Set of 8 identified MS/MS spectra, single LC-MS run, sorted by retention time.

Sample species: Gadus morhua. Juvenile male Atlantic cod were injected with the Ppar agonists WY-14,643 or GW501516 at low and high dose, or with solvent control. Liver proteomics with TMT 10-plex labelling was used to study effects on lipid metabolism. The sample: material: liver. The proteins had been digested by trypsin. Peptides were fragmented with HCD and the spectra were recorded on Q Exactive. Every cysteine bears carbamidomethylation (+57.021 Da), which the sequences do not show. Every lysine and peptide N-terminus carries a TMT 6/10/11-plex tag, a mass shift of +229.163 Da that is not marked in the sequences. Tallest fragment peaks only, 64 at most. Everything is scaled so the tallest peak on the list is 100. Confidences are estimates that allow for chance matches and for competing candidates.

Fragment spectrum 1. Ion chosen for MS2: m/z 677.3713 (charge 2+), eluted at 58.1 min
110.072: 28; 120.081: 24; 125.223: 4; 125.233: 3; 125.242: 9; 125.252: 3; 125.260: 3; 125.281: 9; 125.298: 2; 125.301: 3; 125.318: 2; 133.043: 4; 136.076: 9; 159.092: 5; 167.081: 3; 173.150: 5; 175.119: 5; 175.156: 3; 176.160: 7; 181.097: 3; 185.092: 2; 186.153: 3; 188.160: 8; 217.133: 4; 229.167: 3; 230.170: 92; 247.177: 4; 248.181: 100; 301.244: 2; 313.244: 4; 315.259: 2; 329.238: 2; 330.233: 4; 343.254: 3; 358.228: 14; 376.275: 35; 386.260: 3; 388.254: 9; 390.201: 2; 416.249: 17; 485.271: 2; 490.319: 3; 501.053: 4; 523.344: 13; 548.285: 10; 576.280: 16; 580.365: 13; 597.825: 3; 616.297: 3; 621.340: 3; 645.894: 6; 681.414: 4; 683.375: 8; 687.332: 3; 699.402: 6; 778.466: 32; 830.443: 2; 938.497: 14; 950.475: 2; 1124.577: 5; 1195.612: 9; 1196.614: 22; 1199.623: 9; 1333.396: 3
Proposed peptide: WCPTGFK
Reliability: very high
Modified residues: only the fixed ones; Bonds covered: 6 of 6; Neutral mass: 1352.728 Da; Specificity: one end was not made by the enzyme
Peak labels: 230.170 [whole tag]; 376.275 [y(1)]; 778.466 [y(5)]; 120.081 [immonium F]; 416.249 [b(1)]; 576.280 [b(2)]; 938.497 [y(6)]; 580.365 [y(3)]; 523.344 [y(2)]; 548.285 [a(2)]; 388.254 [a(1)]; 159.092 [immonium W]; 681.414 [y(4)]; 133.043 [immonium C(cam)]

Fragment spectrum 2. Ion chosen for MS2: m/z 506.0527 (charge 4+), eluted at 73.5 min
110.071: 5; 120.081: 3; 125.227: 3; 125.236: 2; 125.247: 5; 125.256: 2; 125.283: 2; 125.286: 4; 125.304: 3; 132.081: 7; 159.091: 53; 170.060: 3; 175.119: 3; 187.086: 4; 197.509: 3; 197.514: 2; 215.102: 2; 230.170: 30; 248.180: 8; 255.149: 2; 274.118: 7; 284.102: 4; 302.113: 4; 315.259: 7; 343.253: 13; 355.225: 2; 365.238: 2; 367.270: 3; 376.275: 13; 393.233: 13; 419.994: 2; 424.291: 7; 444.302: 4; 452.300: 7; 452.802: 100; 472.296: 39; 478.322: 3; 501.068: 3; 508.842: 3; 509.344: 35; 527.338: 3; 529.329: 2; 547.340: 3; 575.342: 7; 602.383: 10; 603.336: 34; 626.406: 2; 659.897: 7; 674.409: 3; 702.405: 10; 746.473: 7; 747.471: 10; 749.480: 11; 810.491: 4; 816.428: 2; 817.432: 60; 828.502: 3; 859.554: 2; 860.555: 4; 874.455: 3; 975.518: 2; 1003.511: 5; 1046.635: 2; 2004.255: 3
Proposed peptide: IEMVDWLGNKK at M+1
Reliability: very high
Modified residues: only the fixed ones; Bonds covered: 10 of 10; Source protein: Fibrinogen gamma chain (fgg, A0A8C4YWD2); Taxon: Gadus morhua; Neutral mass: 2020.182 Da (M+1 peak)
Peak labels: 452.802 [y(4)²⁺]; 817.432 [b(5)]; 159.091 [immonium W]; 472.296 [b(2)]; 509.344 [y(5)²⁺]; 603.336 [b(3)]; 230.170 [whole tag]; 376.275 [y(1)]; 343.253 [b(1)]; 602.383 [y(6)²⁺]; 702.405 [b(4)]; 659.897 [y(7)²⁺]; 424.291 [y(3)²⁺]; 315.259 [a(1)]; 274.118 [internal DW-CO]; 575.342 [a(3)]; 1003.511 [b(6)]; 302.113 [internal DW]; 444.302 [a(2)]; 367.270 [y(2)²⁺]; 674.409 [a(4)]; 975.518 [a(6)]; 215.102 [internal VD]; 529.329 [internal GNK]

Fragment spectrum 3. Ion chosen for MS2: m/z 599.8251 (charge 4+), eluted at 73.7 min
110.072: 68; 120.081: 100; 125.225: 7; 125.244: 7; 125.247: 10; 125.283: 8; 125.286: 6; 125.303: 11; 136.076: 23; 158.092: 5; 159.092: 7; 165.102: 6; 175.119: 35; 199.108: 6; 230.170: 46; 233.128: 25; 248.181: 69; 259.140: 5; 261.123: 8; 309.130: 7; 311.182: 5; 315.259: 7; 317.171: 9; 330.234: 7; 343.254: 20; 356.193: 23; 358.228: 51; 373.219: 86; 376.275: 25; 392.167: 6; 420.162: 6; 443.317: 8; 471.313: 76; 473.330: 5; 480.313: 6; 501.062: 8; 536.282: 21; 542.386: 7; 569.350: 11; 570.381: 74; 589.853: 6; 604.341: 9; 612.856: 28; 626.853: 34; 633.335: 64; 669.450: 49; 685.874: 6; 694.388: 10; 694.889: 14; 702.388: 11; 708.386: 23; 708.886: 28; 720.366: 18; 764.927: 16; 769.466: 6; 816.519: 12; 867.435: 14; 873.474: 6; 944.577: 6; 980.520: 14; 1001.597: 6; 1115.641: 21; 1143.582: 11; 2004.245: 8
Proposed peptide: QLVVFQGNHYLFSPYPTR at M+1
Reliability: very high
Modified residues: only the fixed ones; Bonds covered: 16 of 17; Neutral mass: 2395.271 Da (M+1 peak)
Peak labels: 120.081 [immonium F]; 373.219 [y(3)]; 471.313 [b(2)]; 570.381 [b(3)]; 110.072 [immonium H]; 633.335 [y(5)]; 358.228 [b(1)]; 669.450 [b(4)]; 230.170 [whole tag]; 175.119 [y(1)]; 626.853 [b(9)²⁺]; 708.886 [b(10)²⁺ isotope]; 233.128 [internal PY-CO]; 708.386 [b(10)²⁺]; 136.076 [immonium Y]; 356.193 [y(3)-NH3]; 1115.641 [b(8)]; 536.282 [y(4)]; 720.366 [y(6)]; 764.927 [b(11)²⁺]; 980.520 [y(8)]; 867.435 [y(7)]; 816.519 [b(5)]; 1143.582 [y(9)]; 317.171 [y(5)²⁺]; 261.123 [internal PY]; 443.317 [a(2)]; 330.234 [a(1)]; 542.386 [a(3)]; 309.130 [internal GNH]; 199.108 [internal PT]; 944.577 [b(6)]; 1001.597 [b(7)]; 158.092 [y(1)-NH3]; 259.140 [y(2)-NH3]

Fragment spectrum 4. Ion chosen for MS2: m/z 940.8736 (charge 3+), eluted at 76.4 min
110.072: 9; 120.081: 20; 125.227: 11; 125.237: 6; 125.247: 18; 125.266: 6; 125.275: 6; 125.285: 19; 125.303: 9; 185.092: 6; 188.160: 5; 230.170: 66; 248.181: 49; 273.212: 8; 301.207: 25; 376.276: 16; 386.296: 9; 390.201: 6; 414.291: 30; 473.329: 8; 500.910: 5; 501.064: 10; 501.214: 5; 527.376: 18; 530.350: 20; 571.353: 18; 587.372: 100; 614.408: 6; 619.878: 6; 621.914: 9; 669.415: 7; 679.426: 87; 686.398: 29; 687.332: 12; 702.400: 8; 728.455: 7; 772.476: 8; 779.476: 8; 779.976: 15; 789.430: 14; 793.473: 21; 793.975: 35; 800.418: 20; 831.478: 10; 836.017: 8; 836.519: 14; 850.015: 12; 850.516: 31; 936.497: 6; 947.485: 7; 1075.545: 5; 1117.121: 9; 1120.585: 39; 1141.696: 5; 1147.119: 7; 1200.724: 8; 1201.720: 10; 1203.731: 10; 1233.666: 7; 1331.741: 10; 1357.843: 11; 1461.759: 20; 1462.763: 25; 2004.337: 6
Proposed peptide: ALISTGLKDPMLPSFSDGPGK at M+2
Reliability: very high
Modified residues: only the fixed ones; Bonds covered: 15 of 20; Source protein: Paraoxonase (A0A8C4Z960); Taxon: Gadus morhua; Neutral mass: 2819.599 Da (M+2 peak)
Peak labels: 587.372 [y(4)]; 679.426 [b(9)²⁺]; 230.170 [whole tag]; 1120.585 [y(9)]; 793.975 [b(11)²⁺ isotope]; 850.516 [b(12)²⁺ isotope]; 414.291 [b(2)]; 301.207 [b(1)]; 1462.763 [y(12) isotope]; 793.473 [b(11)²⁺]; 1461.759 [y(12)]; 120.081 [immonium F]; 530.350 [y(3)]; 527.376 [b(3)]; 376.276 [y(1)]; 789.430 [y(6)]; 850.015 [b(12)²⁺]; 1357.843 [b(9)]; 621.914 [b(8)²⁺]; 386.296 [a(2)]; 702.400 [y(5)]; 772.476 [b(6)]; 273.212 [a(1)]; 1233.666 [y(10)]; 614.408 [b(4)]; 936.497 [y(7)]; 185.092 [internal PS]

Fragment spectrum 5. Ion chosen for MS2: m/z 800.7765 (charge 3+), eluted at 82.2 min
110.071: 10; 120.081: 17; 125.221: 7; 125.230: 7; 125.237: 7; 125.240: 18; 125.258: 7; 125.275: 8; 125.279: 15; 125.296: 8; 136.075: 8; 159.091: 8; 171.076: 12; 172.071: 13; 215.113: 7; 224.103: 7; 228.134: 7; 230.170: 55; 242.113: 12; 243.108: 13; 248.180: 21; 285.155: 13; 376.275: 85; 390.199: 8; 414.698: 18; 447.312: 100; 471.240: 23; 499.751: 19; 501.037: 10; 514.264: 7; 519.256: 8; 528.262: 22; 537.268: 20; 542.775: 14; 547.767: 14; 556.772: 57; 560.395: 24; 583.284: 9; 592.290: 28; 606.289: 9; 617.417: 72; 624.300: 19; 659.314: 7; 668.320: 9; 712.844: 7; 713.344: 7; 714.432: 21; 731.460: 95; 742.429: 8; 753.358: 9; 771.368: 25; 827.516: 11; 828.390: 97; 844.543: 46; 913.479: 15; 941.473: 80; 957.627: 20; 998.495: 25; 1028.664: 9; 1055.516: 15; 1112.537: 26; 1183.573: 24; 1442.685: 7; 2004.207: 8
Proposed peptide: CFSFGIGGGASTALINGLAK at M+1
Reliability: very high
Modified residues: only the fixed ones; Bonds covered: 18 of 19; Neutral mass: 2399.308 Da (M+1 peak)
Peak labels: 447.312 [y(2)]; 828.390 [b(5)]; 731.460 [y(5)]; 376.275 [y(1)]; 941.473 [b(6)]; 617.417 [y(4)]; 230.170 [whole tag]; 844.543 [y(6)]; 1112.537 [b(9)]; 998.495 [b(7)]; 771.368 [b(4)]; 560.395 [y(3)]; 1183.573 [b(10)]; 714.432 [y(5)-NH3]; 957.627 [y(7)]; 537.268 [b(2)]; 624.300 [b(3)]; 120.081 [immonium F]; 913.479 [a(6)]; 1055.516 [b(8)]; 285.155 [internal ING]; 172.071 [internal NG]; 243.108 [internal GGGA]; 827.516 [y(6)-NH3]; 1028.664 [y(8)]; 753.358 [b(4)-H2O]; 606.289 [b(3)-H2O]; 390.199 [b(1)]; 519.256 [b(2)-H2O]; 228.134 [internal IN]; 1442.685 [b(13)]

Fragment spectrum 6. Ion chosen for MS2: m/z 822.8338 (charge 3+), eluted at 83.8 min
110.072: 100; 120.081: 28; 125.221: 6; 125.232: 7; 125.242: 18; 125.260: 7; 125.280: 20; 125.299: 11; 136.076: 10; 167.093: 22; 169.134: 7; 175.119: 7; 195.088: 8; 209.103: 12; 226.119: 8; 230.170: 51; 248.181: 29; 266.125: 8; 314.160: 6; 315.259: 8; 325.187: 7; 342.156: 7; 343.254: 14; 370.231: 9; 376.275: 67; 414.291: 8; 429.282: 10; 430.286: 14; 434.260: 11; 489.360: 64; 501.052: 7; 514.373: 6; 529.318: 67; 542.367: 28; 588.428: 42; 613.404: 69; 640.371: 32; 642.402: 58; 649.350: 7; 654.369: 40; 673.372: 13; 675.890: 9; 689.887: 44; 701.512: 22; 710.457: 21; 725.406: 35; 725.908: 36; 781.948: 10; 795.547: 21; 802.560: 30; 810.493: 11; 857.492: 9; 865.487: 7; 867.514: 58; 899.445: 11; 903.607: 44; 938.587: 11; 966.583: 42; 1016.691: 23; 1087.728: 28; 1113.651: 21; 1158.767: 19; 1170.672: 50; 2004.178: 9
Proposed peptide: LADLPAGVFGHAALTTLVLK at M+1
Reliability: very high
Modified residues: only the fixed ones; Bonds covered: 18 of 19; Source protein: LRRNT domain-containing protein (A0A8C4Z7C2); Taxon: Gadus morhua; Neutral mass: 2465.480 Da (M+1 peak)
Peak labels: 110.072 [immonium H]; 376.275 [y(1)]; 529.318 [b(3)]; 489.360 [y(2)]; 642.402 [b(4)]; 867.514 [b(7)]; 230.170 [whole tag]; 1170.672 [b(10)]; 903.607 [y(6)]; 689.887 [b(12)²⁺]; 966.583 [b(8)]; 588.428 [y(3)]; 654.369 [b(11)²⁺]; 725.908 [b(13)²⁺ isotope]; 725.406 [b(13)²⁺]; 802.560 [y(5)]; 1087.728 [y(8)]; 120.081 [immonium F]; 1016.691 [y(7)]; 167.093 [internal GH-CO]; 701.512 [y(4)]; 1113.651 [b(9)]; 1158.767 [y(9)]; 343.254 [b(1)]; 209.103 [internal HA]; 810.493 [b(6)]; 938.587 [a(8)]; 781.948 [b(14)²⁺]; 414.291 [b(2)]; 226.119 [internal PAG]; 315.259 [a(1)]; 266.125 [internal GHA]; 195.088 [internal GH]; 342.156 [internal FGH]; 325.187 [internal PAGV]

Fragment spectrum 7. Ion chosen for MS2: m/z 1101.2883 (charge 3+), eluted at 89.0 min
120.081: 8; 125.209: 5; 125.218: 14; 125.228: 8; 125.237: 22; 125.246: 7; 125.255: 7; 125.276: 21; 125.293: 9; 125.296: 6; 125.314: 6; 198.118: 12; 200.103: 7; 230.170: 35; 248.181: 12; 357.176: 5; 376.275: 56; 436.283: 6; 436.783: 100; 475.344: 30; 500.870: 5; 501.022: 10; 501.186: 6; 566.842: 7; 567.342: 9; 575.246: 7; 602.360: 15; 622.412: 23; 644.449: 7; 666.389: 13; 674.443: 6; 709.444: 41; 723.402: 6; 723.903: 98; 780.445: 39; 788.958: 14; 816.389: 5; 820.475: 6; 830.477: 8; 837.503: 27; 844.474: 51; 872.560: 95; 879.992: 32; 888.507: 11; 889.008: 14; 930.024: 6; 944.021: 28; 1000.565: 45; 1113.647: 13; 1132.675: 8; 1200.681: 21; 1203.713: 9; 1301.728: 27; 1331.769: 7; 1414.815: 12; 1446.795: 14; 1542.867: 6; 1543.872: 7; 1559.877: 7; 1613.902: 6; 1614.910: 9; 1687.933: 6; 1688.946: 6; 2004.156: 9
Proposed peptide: GKLDPYAQDLQAQLTSLYQSFVK at M+1
Reliability: very high
Modified residues: only the fixed ones; Bonds covered: 19 of 22; Source protein: Apolipoprotein A-I-like (LOC115553333, A0A8C5F819); Taxon: Gadus morhua; Neutral mass: 3300.843 Da (M+1 peak)
Peak labels: 436.783 [b(4)²⁺]; 723.903 [b(9)²⁺]; 872.560 [b(4)]; 376.275 [y(1)]; 844.474 [b(11)²⁺]; 1000.565 [y(6)]; 709.444 [y(4)]; 780.445 [b(10)²⁺]; 230.170 [whole tag]; 879.992 [b(12)²⁺]; 475.344 [y(2)]; 944.021 [b(13)²⁺]; 1301.728 [y(9)]; 837.503 [y(5)]; 622.412 [y(3)]; 1200.681 [y(8)]; 602.360 [b(7)²⁺]; 1446.795 [b(9)]; 1113.647 [y(7)]; 666.389 [b(8)²⁺]; 1414.815 [y(10)]; 1203.713 [b(7)]; 567.342 [b(6)²⁺ isotope]; 1614.910 [y(12) isotope]; 120.081 [immonium F]; 1132.675 [b(6)]; 566.842 [b(6)²⁺]; 1559.877 [b(10)]; 200.103 [internal AQ]; 644.449 [b(2)]; 1331.769 [b(8)]; 1543.872 [y(11) isotope]; 575.246 [internal PYAQD]; 1613.902 [y(12)]; 1688.946 [b(11) isotope]; 820.475 [y(5)-NH3]; 1687.933 [b(11)]; 1542.867 [y(11)]; 357.176 [internal QDL]

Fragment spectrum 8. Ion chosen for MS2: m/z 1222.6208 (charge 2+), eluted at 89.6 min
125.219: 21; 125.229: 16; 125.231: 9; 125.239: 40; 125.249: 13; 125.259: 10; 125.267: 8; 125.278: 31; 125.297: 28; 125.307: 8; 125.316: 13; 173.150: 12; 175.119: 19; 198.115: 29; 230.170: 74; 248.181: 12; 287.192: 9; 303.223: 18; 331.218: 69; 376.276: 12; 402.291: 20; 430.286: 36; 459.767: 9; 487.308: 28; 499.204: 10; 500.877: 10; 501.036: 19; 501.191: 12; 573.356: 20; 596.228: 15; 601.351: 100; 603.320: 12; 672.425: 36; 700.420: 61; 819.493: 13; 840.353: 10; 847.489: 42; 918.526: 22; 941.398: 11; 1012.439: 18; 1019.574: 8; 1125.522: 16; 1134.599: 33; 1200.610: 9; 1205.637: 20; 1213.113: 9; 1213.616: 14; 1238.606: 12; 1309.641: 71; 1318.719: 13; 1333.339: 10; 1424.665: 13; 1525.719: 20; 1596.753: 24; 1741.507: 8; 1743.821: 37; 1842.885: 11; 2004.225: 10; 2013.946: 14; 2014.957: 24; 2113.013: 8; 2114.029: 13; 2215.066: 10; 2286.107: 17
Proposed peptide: TVGNVFATDAILATLMCCTR at M+1
Reliability: very high
Modified residues: only the fixed ones; Bonds covered: 16 of 19; Source protein: Eukaryotic translation initiation factor 3 subunit D (eif3d, A0A8C5B3T9); Taxon: Gadus morhua; Neutral mass: 2443.227 Da (M+1 peak)
Peak labels: 601.351 [b(4)]; 230.170 [whole tag]; 1309.641 [y(11)]; 331.218 [b(1)]; 700.420 [b(5)]; 847.489 [b(6)]; 1743.821 [y(15)]; 430.286 [b(2)]; 672.425 [a(5)]; 1134.599 [b(9)]; 487.308 [b(3)]; 1596.753 [y(14)]; 2014.957 [y(18) isotope]; 918.526 [b(7)]; 573.356 [a(4)]; 402.291 [a(2)]; 1205.637 [b(10)]; 1525.719 [y(13)]; 175.119 [y(1)]; 1012.439 [y(8)]; 303.223 [a(1)]; 1125.522 [y(9)]; 596.228 [y(4)]; 2013.946 [y(18)]; 1213.616 [p-NH3²⁺]; 2114.029 [y(19) isotope]; 1318.719 [b(11)]; 1424.665 [y(12)]; 819.493 [a(6)]; 1238.606 [y(10)]; 1842.885 [y(16)]; 941.398 [y(7)]; 840.353 [y(6)]; 1213.113 [p-H2O²⁺]; 1019.574 [b(8)]; 2113.013 [y(19)]